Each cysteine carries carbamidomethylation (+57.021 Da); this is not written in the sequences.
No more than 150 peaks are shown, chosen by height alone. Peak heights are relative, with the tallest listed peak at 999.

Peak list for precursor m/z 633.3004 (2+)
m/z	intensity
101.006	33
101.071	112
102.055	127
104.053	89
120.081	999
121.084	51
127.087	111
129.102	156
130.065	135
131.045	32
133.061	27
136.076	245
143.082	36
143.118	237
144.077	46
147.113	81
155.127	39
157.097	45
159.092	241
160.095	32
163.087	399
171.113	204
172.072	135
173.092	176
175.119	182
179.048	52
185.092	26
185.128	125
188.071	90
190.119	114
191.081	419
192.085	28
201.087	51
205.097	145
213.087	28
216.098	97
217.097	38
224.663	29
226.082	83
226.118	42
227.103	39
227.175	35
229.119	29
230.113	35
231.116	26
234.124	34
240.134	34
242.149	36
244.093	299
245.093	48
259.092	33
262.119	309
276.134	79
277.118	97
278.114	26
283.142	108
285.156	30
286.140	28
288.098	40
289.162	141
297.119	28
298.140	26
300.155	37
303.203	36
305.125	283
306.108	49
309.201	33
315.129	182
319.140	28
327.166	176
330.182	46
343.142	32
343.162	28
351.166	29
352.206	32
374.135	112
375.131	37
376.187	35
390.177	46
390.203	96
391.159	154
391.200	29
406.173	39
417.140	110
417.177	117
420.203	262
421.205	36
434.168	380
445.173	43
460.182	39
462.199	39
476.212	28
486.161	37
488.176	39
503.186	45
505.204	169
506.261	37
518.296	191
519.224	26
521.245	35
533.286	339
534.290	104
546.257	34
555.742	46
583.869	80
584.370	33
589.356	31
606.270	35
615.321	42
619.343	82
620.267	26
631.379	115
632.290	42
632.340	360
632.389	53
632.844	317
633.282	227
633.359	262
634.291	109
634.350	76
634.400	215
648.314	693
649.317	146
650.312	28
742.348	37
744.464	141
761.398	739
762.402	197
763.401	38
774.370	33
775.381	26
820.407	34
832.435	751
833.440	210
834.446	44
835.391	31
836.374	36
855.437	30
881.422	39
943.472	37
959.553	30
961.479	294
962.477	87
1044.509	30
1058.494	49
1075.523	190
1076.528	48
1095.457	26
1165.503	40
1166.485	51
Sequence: (+43.01)-FNEALDIMNR
Confidence: 0.99
Modified residues: carbamylation on the N-terminus | Precursor mass error: -0.6 ppm | Matched intensity: 53% | Bond coverage: 9 of 9 | Protein: Tuftelin-interacting protein 11 (TFIP11, Q9UBB9) | Position in protein: 704-713
Explained peaks: 175.119 -> y1 | 289.162 -> y2 | 420.203 -> y3 | 533.286 -> y4 | 648.314 -> y5 | 761.398 -> y6 | 832.435 -> y7 | 961.479 -> y8 | 1075.523 -> y9 | 191.081 -> b1 | 305.125 -> b2 | 434.168 -> b3 | 505.204 -> b4 | 943.472 -> y8-H2O | 1058.494 -> y9-NH3 | 288.098 -> b2-NH3 | 417.140 -> b3-NH3 | 488.176 -> b4-NH3 | 163.087 -> a1 | 406.173 -> a3 | 173.092 -> int EA-CO | 185.128 -> int AL | 201.087 -> int EA | 216.098 -> int NE-CO | 226.082 -> int NE-H2O | 229.119 -> int LD | 244.093 -> int NE | 297.119 -> int NEA-H2O | 300.155 -> int ALD | 315.129 -> int NEA | 102.055 -> imm. E | 104.053 -> imm. M | 120.081 -> imm. F | 121.084 -> imm. F isotope | 192.085 -> b1 isotope | 421.205 -> y3 isotope | 534.290 -> y4 isotope | 649.317 -> y5 isotope | 762.402 -> y6 isotope | 763.401 -> y6 2nd isotope | 833.440 -> y7 isotope | 834.446 -> y7 2nd isotope | 962.477 -> y8 isotope | 1076.528 -> y9 isotope

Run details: The sample material stems from Homo sapiens. Sample conditions: material: cells; strain: 143B.TK- and its rho0 derivative (mixed); method: SILAC labelling, Q Exactive; silac mix: rho0 cells versus parental 143B.TK- cells. Enzyme: trypsin. Fragmentation type: HCD.